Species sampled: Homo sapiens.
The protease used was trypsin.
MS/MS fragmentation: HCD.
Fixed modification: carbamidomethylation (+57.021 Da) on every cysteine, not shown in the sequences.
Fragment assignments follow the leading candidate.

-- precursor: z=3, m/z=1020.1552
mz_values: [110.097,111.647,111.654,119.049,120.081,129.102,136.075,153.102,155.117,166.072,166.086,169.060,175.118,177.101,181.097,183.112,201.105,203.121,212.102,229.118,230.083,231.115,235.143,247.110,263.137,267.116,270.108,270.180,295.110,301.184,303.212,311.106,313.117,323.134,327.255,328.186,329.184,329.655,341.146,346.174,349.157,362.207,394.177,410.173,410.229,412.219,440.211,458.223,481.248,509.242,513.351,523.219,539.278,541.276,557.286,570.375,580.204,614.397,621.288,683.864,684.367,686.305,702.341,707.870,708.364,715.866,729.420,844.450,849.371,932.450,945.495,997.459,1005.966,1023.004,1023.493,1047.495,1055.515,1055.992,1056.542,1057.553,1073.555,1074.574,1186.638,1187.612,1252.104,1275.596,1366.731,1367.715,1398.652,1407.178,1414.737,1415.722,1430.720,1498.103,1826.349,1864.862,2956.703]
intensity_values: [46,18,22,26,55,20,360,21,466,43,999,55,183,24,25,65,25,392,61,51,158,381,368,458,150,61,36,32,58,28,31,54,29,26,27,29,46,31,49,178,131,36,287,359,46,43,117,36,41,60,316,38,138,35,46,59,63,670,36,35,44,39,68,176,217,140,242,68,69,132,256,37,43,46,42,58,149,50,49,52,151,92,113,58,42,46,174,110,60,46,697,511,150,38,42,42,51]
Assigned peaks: y1 (175.118); y2 (303.212); y4 (513.351); y5 (614.397); y6 (729.420); y7 (844.450); y8 (945.495); y9 (1073.555); y10 (1186.638); y12 (1414.737); y12++ (707.870); y17++ (997.459); b2 (247.110); b3 (410.173); b4 (509.242); b2-CH4SO (183.112); b3-CH4SO (346.174); b8-H2O (849.371); a4 (481.248); internal-AVV (270.180); internal-LQTD (458.223); imm. F (120.081); imm. Y (136.075)
Sequences that fit:
1. VM[+15.9949]YVEGTAVVMGFEDPMLQTDDTPIKR (firm)
Modified residues: oxidation on M2
Elemental formula: C133H212N32O44S3
Precursor error: -1.9 ppm
Share of listed intensity explained: 38%
Bond coverage: 14 of 26
Neutral mass: 3057.444 Da